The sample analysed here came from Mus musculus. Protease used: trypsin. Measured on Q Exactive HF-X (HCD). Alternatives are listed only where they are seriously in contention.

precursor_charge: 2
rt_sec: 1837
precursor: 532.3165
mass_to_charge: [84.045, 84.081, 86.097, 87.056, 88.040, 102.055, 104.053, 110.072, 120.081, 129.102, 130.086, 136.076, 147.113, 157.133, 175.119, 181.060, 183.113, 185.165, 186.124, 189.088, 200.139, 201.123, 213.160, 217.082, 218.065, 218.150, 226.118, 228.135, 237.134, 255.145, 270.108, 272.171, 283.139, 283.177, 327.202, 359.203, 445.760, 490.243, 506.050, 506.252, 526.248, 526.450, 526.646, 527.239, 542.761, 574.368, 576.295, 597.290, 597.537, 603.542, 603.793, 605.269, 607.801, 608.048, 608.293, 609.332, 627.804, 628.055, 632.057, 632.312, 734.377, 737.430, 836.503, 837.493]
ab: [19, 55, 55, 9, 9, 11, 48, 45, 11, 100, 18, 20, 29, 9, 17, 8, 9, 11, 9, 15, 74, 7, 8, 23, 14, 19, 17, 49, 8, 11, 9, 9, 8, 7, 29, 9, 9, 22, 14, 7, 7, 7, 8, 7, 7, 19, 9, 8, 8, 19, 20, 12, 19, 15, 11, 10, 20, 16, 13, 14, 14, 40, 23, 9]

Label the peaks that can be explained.
y1 +K at 147.11, y5 at 574.37, y6 +Y at 737.43, y7 +V at 836.50, b2 +NL at 228.14, b3 +V at 327.20, y1-H2O at 129.10, y1-NH3 at 130.09, a1 at 87.06, a2 at 200.14, Imm-K-NH3 at 84.08, Imm-L/I at 86.10, Imm-Y at 136.08

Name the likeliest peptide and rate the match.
{"NLVYGTIRK": "high"}

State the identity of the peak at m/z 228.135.
Ion: b2. m/z: 228.135. Corresponds to the first 2 residues (NL), charge 1+.